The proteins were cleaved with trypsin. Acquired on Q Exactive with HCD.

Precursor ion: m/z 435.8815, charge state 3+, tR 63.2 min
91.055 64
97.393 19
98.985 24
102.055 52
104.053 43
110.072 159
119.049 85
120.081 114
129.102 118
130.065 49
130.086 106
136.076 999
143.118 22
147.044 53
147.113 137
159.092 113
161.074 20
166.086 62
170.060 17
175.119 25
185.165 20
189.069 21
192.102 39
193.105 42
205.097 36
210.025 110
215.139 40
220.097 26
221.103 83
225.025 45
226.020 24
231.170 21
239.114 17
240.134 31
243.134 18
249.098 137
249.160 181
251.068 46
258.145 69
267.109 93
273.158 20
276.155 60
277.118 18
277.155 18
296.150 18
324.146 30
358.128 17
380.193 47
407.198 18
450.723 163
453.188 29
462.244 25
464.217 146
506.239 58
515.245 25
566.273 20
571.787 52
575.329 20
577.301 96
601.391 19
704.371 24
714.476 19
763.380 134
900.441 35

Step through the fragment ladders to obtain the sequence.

Precursor (3+) at m/z 435.8815: neutral mass 1304.623 Da.

For the y series, read from the C-terminus and start from water plus a proton (19.018):
y1 147.113: +128.095 = K
y2 276.155: +129.042 = E
y3 407.198: +131.043 = M
y4 464.217: +57.019 = G
y5 577.301: +113.084 = L/I
y6 763.380: +186.079 = W
y7 900.441: +137.061 = H
MH+ - last y ion: 405.19 = an unresolved gap

Putting the steps together: <405.19>HWLGMEK. This is not a full sequence. Read L as L or I.

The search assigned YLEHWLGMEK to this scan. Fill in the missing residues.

405.19 Da is YLE, whose residues add up to 405.190.
Calculated mass 1304.622 Da; observed 1304.623 Da.

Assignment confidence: 99%
Ion assignments: y1+ = 147.113, y2+ = 276.155, y3+ = 407.198, y4+ = 464.217, y5+ = 577.301, y6+ = 763.380, y7+ = 900.441, y7++ = 450.723, y8++ = 515.245, y9++ = 571.787, b2+ = 277.155, y1-H2O+ = 129.102, y1-NH3+ = 130.086, y2-H2O+ = 258.145, y8-H2O++ = 506.239, a2+ = 249.160, GM-CO internal = 161.074, GM internal = 189.069, LE-CO internal = 215.139, EH-CO internal = 239.114, LE internal = 243.134, EH-H2O internal = 249.098, EH internal = 267.109, HW-CO internal = 296.150, HW internal = 324.146, LEH internal = 380.193, EHW internal = 453.188, LEHW internal = 566.273, imm. E = 102.055, imm. M = 104.053, imm. H = 110.072, imm. Y = 136.076, imm. W = 159.092